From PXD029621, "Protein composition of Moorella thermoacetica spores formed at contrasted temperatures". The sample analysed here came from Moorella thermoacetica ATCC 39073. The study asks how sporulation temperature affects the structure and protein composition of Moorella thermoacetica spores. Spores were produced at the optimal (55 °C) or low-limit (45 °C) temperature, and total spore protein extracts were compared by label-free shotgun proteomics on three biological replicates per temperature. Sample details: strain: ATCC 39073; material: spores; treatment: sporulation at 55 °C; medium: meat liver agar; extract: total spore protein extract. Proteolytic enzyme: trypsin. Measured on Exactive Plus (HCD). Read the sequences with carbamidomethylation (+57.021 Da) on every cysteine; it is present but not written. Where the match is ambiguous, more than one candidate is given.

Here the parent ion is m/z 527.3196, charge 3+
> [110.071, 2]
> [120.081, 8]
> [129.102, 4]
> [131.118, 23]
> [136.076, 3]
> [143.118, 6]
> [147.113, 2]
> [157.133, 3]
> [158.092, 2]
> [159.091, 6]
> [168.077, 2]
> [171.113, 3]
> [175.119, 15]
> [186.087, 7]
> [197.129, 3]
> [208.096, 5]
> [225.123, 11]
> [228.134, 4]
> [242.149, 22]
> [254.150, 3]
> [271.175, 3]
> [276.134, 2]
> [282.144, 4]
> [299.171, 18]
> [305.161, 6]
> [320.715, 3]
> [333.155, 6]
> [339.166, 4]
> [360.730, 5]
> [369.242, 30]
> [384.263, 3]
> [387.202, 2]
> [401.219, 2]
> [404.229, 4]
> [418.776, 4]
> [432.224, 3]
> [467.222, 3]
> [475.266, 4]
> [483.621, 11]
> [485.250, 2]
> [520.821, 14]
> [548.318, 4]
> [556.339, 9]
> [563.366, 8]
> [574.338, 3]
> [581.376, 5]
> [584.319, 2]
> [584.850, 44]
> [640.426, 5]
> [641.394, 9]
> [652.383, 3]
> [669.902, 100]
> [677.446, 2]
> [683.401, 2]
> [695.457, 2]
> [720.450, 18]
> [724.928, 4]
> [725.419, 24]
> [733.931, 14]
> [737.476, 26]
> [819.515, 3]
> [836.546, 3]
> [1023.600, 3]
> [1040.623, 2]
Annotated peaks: 175.119 is y1; 640.426 is y5; 320.715 is y5 2+; 737.476 is y6; 369.242 is y6 2+; 836.546 is y7; 418.776 is y7 2+; 520.821 is y9 2+; 556.339 is y10 2+; 584.850 is y11 2+; 641.394 is y12 2+; 669.902 is y13 2+; 733.931 is y14 2+; 242.149 is b2; 299.171 is b3; 158.092 is y1-NH3; 720.450 is y6-NH3; 360.730 is y6-NH3 2+; 819.515 is y7-NH3; 1023.600 is y9-NH3; 725.419 is y14-NH3 2+; 225.123 is b2-NH3; 282.144 is b3-NH3; 271.175 is a3; 143.118 is internal GI-CO; 171.113 is internal GI; 186.087 is internal QG; 197.129 is internal VP; 228.134 is internal GIG; 276.134 is internal AGF; 333.155 is internal GAGF; 401.219 is internal GFVP; 563.366 is internal PPVLR; 120.081 is imm(F)
Leading candidate: IQGIGAGFVPPVLRR
Posterior probability: 0.99
Elemental formula: C73H122N22O17; Theoretical neutral mass: 1578.9358 Da; Precursor mass error: +0.7 ppm; Explained intensity: 78%; Cleavages seen: 10 of 14; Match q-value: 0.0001; Neutral mass: 1578.937 Da; Order not fixed by the main ion series: G7-F8, P11-R14